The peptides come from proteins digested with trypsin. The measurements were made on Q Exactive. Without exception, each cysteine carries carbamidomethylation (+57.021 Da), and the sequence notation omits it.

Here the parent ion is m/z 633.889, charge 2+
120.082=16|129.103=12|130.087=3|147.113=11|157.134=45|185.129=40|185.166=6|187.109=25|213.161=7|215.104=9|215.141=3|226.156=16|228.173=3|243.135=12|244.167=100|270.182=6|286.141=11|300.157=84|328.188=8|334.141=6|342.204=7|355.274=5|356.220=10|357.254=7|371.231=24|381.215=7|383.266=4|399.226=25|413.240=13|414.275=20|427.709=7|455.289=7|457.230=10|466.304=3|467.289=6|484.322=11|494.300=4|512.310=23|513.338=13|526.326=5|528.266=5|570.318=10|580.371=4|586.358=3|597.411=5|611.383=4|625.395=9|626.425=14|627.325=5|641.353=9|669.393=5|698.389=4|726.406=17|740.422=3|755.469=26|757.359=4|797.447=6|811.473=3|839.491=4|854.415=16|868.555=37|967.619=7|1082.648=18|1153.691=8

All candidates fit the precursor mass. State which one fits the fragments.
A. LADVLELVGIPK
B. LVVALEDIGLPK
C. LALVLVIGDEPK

Which one? A, LADVLELVGIPK.

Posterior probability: 99%
Peaks accounted for: y1-H2O at 129.103; y1-NH3 at 130.087; y1 at 147.113; a2 at 157.134; b2 at 185.129; int. VL-CO at 185.166; int. DV-CO at 187.109; int. VL at 213.161; int. DV at 215.104; int. LE-CO at 215.141; y2-H2O at 226.156; int. LE at 243.135; y2 at 244.167; int. LVG at 270.182; int. ADV at 286.141; b3 at 300.157; int. DVL at 328.188; int. VLE at 342.204; int. LEL at 356.220; y3 at 357.254; a4 at 371.231; b4-H2O at 381.215; int. LVGI at 383.266; b4 at 399.226; y4 at 414.275; int. VLEL at 455.289; int. DVLE at 457.230; b5-H2O at 494.300; b5 at 512.310; y5 at 513.338; y6 at 626.425; b6 at 641.353; y7 at 755.469; y8 at 868.555; y9 at 967.619; y10 at 1082.648; y11 at 1153.691